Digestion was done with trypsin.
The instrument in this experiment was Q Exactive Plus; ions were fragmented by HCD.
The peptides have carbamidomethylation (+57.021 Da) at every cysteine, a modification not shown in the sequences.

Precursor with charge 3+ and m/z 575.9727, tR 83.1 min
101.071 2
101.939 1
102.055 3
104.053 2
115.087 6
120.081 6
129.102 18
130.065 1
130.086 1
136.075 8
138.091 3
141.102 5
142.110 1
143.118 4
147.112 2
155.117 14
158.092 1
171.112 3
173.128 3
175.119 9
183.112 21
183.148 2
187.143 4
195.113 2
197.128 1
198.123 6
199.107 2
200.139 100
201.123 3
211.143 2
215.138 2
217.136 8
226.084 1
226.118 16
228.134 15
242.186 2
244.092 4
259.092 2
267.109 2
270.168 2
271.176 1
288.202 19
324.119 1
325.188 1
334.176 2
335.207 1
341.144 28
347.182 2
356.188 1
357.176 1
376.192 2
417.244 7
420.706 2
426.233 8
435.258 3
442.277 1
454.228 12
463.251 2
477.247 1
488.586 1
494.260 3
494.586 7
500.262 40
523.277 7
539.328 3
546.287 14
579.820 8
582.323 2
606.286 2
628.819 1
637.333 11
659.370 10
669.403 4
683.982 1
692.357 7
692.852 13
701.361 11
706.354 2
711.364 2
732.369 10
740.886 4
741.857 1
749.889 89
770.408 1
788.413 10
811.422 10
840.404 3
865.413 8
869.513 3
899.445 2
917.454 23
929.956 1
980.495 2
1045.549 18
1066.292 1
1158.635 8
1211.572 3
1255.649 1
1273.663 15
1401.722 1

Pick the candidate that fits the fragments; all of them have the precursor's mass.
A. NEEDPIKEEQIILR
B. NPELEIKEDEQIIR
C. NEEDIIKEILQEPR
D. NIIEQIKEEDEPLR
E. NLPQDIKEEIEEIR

E
Compare the matched b and y ions: 3 for A, 5 for B, 2 for C, 5 for D and 18 for E.

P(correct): 99%
Identified fragments:
175.119	y_1+ +R
288.202	y_2+ +I
417.244	y_3+ +E
546.287	y_4+ +E
659.370	y_5+ +I
788.413	y_6+ +E
917.454	y_7+ +E
1045.549	y_8+ +K
523.277	y_8++
1158.635	y_9+ +I
579.820	y_9++
1273.663	y_10+ +D
637.333	y_10++
1401.722	y_11+ +Q
701.361	y_11++
749.889	y_12++ +P
500.262	y_12+++
228.134	b_2+ +NL
325.188	b_3+ +P
158.092	y_1-NH3+
271.176	y_2-NH3+
770.408	y_6-H2O+
899.445	y_7-H2O+
1255.649	y_10-H2O+
628.819	y_10-NH3++
692.357	y_11-H2O++
692.852	y_11-NH3++
740.886	y_12-H2O++
200.139	a_2+
183.148	int. LP-CO
198.123	int. PQ-CO
211.143	int. LP
226.118	int. PQ
242.186	int. IK
244.092	int. QD
259.092	int. EE
341.144	int. PQD
357.176	int. QDI
454.228	int. LPQD
582.323	int. PQDIK
711.364	int. PQDIKE
101.071	imm Q
102.055	imm E